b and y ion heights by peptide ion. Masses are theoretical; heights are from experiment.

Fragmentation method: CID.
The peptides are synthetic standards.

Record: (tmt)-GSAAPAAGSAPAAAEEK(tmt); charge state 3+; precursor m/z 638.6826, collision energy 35
376.276	56	y1
424.240	3	y6++
445.261	4	b3
472.766	63	y7++
505.318	51	y2
508.285	11	y8++
516.298	26	b4
551.801	6	y9++
580.311	9	y10++
613.351	16	b5
634.361	3	y3
684.388	16	b6
699.875	4	y13++
705.398	69	y4
735.393	3	y14++
755.425	14	b7
770.912	19	y15++
776.435	19	y5
812.446	6	b8
814.428	3	y16++
847.472	7	y6
899.478	9	b9
944.525	100	y7
970.516	87	b10
1209.642	1	b13

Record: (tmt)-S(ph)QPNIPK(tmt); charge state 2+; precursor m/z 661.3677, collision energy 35
376.276	33	y1
397.169	15	b1
399.258	4	y5++
463.287	20	y6++
473.328	100	y2
525.227	14	b2
586.413	23	y3
622.280	22	b3
700.456	3	y4
736.323	7	b4
797.508	38	y5
849.407	28	b5
925.567	8	y6
946.460	5	b6

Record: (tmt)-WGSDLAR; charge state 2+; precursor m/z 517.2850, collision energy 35
175.119	14	y1
359.240	77	y3
416.250	6	b1
473.271	2	b2
474.267	2	y4
560.303	3	b3
561.299	2	y5
618.321	12	y6
675.330	100	b4
788.414	16	b5
859.451	19	b6

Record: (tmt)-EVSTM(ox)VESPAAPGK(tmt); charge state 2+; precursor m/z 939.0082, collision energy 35
359.213	11	b1
376.276	11	y1
458.281	11	b2
530.350	100	y3
545.313	5	b3
601.387	21	y4
646.361	11	b4
769.477	47	y6
793.396	11	b5
856.509	32	y7
892.465	16	b6
985.552	16	y8
1021.507	26	b7
1084.620	11	y9
1108.539	26	b8
1276.629	11	b10
1347.666	58	b11
1419.735	11	y12

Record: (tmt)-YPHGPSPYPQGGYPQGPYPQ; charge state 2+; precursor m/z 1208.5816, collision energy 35
393.234	3	b1
407.193	2	y3
504.245	3	y4
561.267	7	y5
627.345	9	b3
684.367	5	b4
689.325	1	y6
705.854	3	b11++
734.365	3	b12++
781.419	2	b5
786.378	45	y7
815.896	13	b13++
868.451	10	b6
928.452	11	b15++
949.441	8	y8
956.963	18	b16++
963.942	2	y18++
965.504	2	b7
1005.489	7	b17++
1006.463	2	y9
1012.469	5	y19++
1063.484	6	y10
1087.021	100	b18++
1128.568	40	b8
1135.547	29	b19++
1191.543	5	y11
1288.596	20	y12
1353.679	12	b10
1410.700	7	b11
1451.659	1	y13
1467.722	12	b12
1548.712	6	y14
1630.785	82	b13
1727.838	1	b14
1732.797	2	y16
1789.818	7	y17
1855.896	12	b15
1912.918	6	b16

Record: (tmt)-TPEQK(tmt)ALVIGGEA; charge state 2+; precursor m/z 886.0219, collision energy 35
331.218	9	b1
446.225	2	y5
543.840	4	y9++
545.293	1	y6
557.313	26	b3
613.879	59	b7++
663.413	100	b8++
685.372	2	b4
719.955	47	b9++
720.917	29	y12++
748.466	26	b10++
776.977	20	b11++
841.498	59	b12++
1042.630	3	b5
1086.672	3	y9
1113.667	4	b6
1214.731	5	y10
1226.751	6	b7
1325.819	7	b8
1440.826	18	y12

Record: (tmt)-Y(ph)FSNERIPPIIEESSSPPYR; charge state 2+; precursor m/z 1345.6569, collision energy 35
435.235	1	y3
473.200	4	b1
532.288	30	y4
619.320	7	y5
620.268	3	b2
706.352	6	y6
707.300	2	b3
793.384	18	y7
820.426	1	b11++
821.343	6	b4
870.968	4	y15++
884.947	1	b12++
922.427	17	y8
935.489	2	y16++
949.469	2	b13++
950.386	14	b5
992.510	4	y17++
1036.026	7	y18++
1051.469	8	y9
1080.017	4	b16++
1106.487	13	b6
1109.561	12	y19++
1128.543	2	b17++
1164.553	13	y10
1177.069	2	b18++
1219.571	65	b7
1258.601	10	b19++
1277.637	7	y11
1316.624	9	b8
1374.690	5	y12
1471.743	100	y13
1526.761	8	b10
1584.827	10	y14
1639.845	6	b11
1740.928	12	y15
1768.887	9	b12
1869.970	4	y16
1897.930	10	b13
1984.013	1	y17
1984.962	2	b14

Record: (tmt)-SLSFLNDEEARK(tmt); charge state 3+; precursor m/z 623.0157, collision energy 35
302.211	36	y3++
317.202	5	b1
366.732	12	y4++
376.276	17	y1
430.286	8	b2
431.253	100	y5++
488.767	6	y6++
517.318	7	b3
545.788	3	y7++
602.330	7	y8++
603.414	6	y3
664.387	12	b4
675.864	5	y9++
719.380	14	y10++
732.457	3	y4
746.386	8	b11++
775.922	17	y11++
777.471	14	b5
861.499	3	y5
891.514	6	b6
1006.541	45	b7
1090.569	1	y7
1135.583	6	b8
1264.626	8	b9

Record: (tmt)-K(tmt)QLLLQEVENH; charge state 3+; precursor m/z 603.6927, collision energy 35
270.120	5	y2
294.218	2	b1++
358.247	4	b2++
399.162	2	y3
414.789	12	b3++
471.331	15	b4++
498.231	4	y4
527.873	18	b5++
547.796	1	y9++
587.428	6	b1
591.902	24	b6++
627.273	2	y5
656.424	76	b7++
705.958	50	b8++
715.487	4	b2
770.479	95	b9++
827.501	56	b10++
828.571	100	b3
868.416	2	y7
941.655	2	b4
981.500	2	y8
1054.739	3	b5

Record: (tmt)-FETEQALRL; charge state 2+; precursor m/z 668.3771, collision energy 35
288.203	4	y2
377.239	16	b1
401.287	3	y3
472.324	6	y4
506.281	41	b2
600.383	46	y5
602.830	100	b8++
607.329	14	b3
729.425	7	y6
736.371	55	b4
830.473	40	y7
864.430	30	b5
935.467	46	b6
959.516	27	y8
1048.551	23	b7

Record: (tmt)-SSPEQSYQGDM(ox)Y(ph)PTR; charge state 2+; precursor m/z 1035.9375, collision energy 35
317.202	8	b1
373.219	35	y3
404.234	41	b2
501.287	3	b3
532.199	6	y8++
616.249	12	y4
630.330	58	b4
721.276	5	y11++
758.388	39	b5
763.284	100	y5
785.798	3	y12++
834.324	5	y13++
845.420	17	b6
877.840	16	y14++
878.311	20	y6
935.333	27	y7
1008.484	32	b7
1136.542	39	b8
1193.564	18	b9
1226.455	3	y9
1308.591	98	b10
1313.487	15	y10
1441.545	1	y11
1455.626	6	b11
1570.588	12	y12
1667.641	6	y13
1698.656	3	b12
1754.673	6	y14
1896.756	1	b14

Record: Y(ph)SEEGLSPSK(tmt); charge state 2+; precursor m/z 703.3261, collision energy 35
331.069	12	b2
376.276	19	y1
380.742	1	y5++
409.253	1	y6++
460.112	4	b3
463.308	13	y2
473.774	9	y7++
538.295	3	y8++
560.361	100	y3
581.811	4	y9++
589.154	19	b4
646.176	31	b5
647.393	99	y4
759.260	44	b6
760.477	28	y5
817.498	18	y6
846.292	39	b7
943.344	2	b8
946.541	9	y7
1030.376	12	b9

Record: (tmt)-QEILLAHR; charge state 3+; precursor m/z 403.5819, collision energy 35
156.593	4	y2++
175.119	7	y1
192.111	5	y3++
248.653	28	y4++
305.195	27	y5++
312.178	24	y2
358.229	5	b1
361.737	11	y6++
383.215	89	y3
487.271	53	b2
496.299	100	y4
517.813	8	b7++
600.355	83	b3
609.383	38	y5
713.440	53	b4
826.524	4	b5
897.561	2	b6